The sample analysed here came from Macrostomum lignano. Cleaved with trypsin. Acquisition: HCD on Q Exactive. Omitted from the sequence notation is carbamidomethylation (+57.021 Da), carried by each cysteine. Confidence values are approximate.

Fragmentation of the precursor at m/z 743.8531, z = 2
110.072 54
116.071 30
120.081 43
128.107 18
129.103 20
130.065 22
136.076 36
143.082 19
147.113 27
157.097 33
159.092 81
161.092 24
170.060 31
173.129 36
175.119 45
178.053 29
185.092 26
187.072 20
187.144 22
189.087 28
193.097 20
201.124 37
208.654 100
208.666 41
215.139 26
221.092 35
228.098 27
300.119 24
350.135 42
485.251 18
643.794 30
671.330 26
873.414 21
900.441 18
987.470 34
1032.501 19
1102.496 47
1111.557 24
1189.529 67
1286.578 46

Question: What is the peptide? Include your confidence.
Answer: VTPSDSTQWYFR (99%)

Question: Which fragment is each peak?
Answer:
120.081: F immonium
136.076: Y immonium
157.097: internal-PS-CO
159.092: W immonium
161.092: internal-ST-CO
173.129: a2+
175.119: y1+
185.092: internal-PS
189.087: internal-ST
201.124: b2+
300.119: internal-PSD
485.251: y3+
643.794: y10++
671.330: y4+
900.441: y6+
987.470: y7+
1102.496: y8+
1189.529: y9+
1286.578: y10+

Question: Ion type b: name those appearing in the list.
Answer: b2.

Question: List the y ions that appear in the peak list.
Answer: y1, y3, y4, y6, y7, y8, y9 and y10.

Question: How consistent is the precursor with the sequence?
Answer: The mass error is +1.9 ppm, as the calculated m/z is 743.8517.